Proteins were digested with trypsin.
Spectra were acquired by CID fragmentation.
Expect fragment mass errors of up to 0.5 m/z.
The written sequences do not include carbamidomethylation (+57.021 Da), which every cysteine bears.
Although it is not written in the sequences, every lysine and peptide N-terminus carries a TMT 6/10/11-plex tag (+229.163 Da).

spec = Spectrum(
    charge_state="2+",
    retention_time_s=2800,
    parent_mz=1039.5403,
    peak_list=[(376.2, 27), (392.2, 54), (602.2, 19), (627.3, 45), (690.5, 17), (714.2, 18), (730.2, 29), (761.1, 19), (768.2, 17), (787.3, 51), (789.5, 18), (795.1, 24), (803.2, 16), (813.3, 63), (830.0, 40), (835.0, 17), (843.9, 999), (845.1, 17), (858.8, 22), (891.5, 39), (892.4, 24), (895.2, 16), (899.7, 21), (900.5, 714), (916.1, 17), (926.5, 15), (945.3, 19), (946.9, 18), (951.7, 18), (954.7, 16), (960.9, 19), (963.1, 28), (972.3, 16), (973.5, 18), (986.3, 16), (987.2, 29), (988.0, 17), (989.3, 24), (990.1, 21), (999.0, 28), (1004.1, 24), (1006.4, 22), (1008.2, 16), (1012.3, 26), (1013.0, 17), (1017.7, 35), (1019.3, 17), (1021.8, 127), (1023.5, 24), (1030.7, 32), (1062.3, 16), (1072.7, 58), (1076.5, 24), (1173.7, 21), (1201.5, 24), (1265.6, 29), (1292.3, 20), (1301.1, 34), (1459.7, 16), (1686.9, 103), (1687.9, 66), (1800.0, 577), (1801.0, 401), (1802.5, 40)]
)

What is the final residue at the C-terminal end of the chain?
Tyrosine, Y.

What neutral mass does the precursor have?
2077.066 Da = 2 × (m/z − 1.00728).

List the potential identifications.
1. GQVLSVCVEEENIIPY (confident, 99%)

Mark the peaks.
mz,ion
392.2,y3+
1006.4,y8+
1265.6,y10+
627.3,b4+
813.3,b6+
1072.7,b8+
1201.5,b9+
1459.7,b11+
1686.9,b13+
1800.0,b14+
1173.7,a9+
1030.7,p-H2O++
1687.9,b13+ iso1
1801.0,b14+ iso1

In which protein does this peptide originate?
Clathrin heavy chain 1 (CLTC, Q00610), residues 322 to 337.

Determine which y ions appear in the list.
y3, y8 and y10.

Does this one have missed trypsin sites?
Missed cleavages: none.

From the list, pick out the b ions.
b4, b6, b8, b9, b11, b13 and b14.